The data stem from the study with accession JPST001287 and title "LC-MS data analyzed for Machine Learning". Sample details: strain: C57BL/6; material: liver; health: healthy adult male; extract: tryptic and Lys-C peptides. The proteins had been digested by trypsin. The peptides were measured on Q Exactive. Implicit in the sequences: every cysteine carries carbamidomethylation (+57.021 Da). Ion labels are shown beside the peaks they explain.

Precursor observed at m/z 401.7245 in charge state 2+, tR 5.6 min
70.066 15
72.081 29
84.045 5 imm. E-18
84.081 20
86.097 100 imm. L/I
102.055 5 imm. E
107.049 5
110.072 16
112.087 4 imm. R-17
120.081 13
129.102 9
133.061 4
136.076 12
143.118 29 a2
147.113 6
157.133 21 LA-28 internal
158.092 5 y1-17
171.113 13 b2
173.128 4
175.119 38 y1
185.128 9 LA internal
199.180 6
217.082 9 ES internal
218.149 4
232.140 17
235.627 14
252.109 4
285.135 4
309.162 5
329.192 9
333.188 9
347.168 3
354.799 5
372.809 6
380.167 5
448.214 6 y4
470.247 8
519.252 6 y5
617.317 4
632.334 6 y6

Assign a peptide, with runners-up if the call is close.
GILAGESR [fairly confident, 85%] or ALFHSAR picked at isotope +1 [doubtful, 5%]

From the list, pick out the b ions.
b2.